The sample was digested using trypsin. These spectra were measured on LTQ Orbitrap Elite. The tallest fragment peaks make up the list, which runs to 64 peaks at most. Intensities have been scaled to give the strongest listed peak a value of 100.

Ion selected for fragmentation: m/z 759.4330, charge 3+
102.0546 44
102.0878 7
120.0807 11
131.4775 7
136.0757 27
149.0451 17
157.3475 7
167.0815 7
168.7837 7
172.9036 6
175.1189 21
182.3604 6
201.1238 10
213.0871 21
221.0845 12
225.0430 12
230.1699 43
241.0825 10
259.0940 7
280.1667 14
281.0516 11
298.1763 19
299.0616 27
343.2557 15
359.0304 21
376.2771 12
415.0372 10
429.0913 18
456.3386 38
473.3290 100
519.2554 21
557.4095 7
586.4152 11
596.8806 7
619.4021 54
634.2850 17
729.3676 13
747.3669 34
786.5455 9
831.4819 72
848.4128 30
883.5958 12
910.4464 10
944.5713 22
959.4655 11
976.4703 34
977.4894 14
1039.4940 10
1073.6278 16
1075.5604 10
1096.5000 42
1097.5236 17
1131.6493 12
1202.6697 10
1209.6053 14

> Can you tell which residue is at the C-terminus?
Lysine (K).

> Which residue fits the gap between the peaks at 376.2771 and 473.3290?
The gap equals 97.0519 and corresponds to proline (P), which has a residue mass of 97.0528.

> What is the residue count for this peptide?
Residue count: 17.

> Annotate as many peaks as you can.
- 376.2771: y1+ +K(+229.16)
- 473.3290: y2+ +P
- 586.4152: y3+ +I
- 883.5958: y6+ +PSL
- 619.4021: y10++
- 747.3669: b5+
- 910.4464: b6+ +Y
- 1039.4940: b7+ +E
- 1096.5000: b8+ +G
- 1209.6053: b9+ +L
- 729.3676: b5-H2O+
- 280.1667: int(PSL-H2O)
- 298.1763: int(PSL)
- 102.0546: imm(E)
- 136.0757: imm(Y)
- 230.1699: tag ion

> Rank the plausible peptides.
- (+229.16)-TEAESYEGLLAPSLIPK(+229.16) (confident, 99%)

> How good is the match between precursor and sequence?
The calculated m/z equals 759.4312; accordingly, the error equals +2.4 ppm.

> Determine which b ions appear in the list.
b5, b6, b7, b8 and b9.

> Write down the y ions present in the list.
y1, y2, y3, y6 and y10.